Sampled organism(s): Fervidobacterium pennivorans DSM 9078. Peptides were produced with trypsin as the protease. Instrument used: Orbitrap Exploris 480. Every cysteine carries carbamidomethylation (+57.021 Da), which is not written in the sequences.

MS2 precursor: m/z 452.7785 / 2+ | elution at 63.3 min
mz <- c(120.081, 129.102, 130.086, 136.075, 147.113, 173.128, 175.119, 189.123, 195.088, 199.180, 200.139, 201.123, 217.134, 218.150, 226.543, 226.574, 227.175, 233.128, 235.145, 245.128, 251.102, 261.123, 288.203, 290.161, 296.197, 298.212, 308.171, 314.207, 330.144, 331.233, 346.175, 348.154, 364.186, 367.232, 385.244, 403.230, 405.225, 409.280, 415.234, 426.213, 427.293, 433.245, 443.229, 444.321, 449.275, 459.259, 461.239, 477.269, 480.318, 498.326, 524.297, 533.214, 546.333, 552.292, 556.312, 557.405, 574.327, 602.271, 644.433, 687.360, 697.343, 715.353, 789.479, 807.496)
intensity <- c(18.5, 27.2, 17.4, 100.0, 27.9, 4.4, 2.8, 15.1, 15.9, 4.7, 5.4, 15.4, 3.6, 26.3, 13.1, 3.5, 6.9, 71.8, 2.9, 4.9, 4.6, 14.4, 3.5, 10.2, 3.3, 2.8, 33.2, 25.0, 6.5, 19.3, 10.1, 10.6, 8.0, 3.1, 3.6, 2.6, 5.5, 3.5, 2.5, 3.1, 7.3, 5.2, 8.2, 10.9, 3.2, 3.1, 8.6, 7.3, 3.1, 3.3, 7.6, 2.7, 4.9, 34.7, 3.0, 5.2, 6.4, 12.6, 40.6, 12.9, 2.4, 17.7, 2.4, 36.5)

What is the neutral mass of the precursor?
Computed: 903.542 Da. Method: (m/z − 1.00728) × 2.

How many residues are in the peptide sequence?
Its length is 8 residues.

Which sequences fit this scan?
PYSILLAK - 99%

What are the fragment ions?
129.102	y1-H2O
130.086	y1-NH3
136.075	immonium Y
147.113	y1
199.180	int IL-CO
200.139	y2-H2O
201.123	y2-NH3
218.150	y2
227.175	int IL
233.128	a2
251.102	int YS
261.123	b2
298.212	int LLA
314.207	y3-NH3
330.144	b3-H2O
331.233	y3
346.175	int YSI-H2O
348.154	b3
364.186	int YSI
427.293	y4-NH3
433.245	a4
443.229	b4-H2O
444.321	y4
461.239	b4
477.269	int YSIL
556.312	b5-H2O
557.405	y5
574.327	b5
644.433	y6
789.479	y7-H2O
807.496	y7

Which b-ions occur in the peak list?
b2, b3, b4 and b5.